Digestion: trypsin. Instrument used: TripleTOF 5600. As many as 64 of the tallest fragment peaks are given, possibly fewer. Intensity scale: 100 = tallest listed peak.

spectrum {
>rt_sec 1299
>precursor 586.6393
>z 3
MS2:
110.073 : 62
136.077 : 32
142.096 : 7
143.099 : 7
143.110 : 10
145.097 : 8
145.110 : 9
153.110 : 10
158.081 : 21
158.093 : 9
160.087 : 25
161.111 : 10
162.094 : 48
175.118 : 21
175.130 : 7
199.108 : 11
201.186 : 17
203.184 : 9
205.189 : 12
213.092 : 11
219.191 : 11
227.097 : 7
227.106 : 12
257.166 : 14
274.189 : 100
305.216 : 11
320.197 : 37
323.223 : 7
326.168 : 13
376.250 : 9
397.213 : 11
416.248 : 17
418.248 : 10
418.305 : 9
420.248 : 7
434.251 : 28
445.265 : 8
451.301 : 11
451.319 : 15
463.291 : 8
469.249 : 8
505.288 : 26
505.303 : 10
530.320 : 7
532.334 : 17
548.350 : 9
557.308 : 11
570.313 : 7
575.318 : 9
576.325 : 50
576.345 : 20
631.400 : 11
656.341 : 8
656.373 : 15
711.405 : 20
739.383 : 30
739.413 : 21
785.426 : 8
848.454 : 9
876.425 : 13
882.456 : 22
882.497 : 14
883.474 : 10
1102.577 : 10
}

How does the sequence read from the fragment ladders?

Precursor record: m/z 586.6393 | charge 3+ | neutral mass 1756.896 Da.

Reading from the C-terminal end, the y series starts at water plus a proton (19.018):
y1 175.118: +156.100 = R
y2 274.189: +99.071 = V
y? 557.308: +283.119 = perhaps P + W (order unknown)
y? 656.373: +99.065 = V
y? 785.426: +129.053 = E
MH+ minus the last y ion: 972.48 = residues left unassigned

Beginning at a proton (1.007), read the b ions from the N-terminus:
b1 434.251: +433.244 = E with the terminal +304.21
b2 505.288: +71.037 = A
b3 576.325: +71.037 = A
b4 739.383: +163.058 = Y

Given the precursor mass, the b ion at 739.383 and the y ion at 785.426 break bonds that are 234.10 apart: perhaps A + Y, or F + S, or H + P (order unknown)

What the steps support is [+304.2054]-EAAY[234.10]EV[283.119]VR; they leave the rest open.

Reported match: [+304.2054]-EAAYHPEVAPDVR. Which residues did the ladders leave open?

HP accounts for the 234.10 gap (calc. 234.112).
APD accounts for the 283.119 gap (calc. 283.117).
The peptide's calculated mass is 1756.905 Da.

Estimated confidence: very strong
Peak labels: imm(H) 110.073 | imm(Y) 136.077 | y1-NH3 158.093 | y1 175.118 | y2-NH3 257.166 | y2 274.189 | internal PEV 326.168 | b1 434.251 | y4-NH3 469.249 | b2 505.288 | y5 557.308 | b3 576.325 | y6 656.373 | b4 739.383 | y7 785.426 | y8 882.456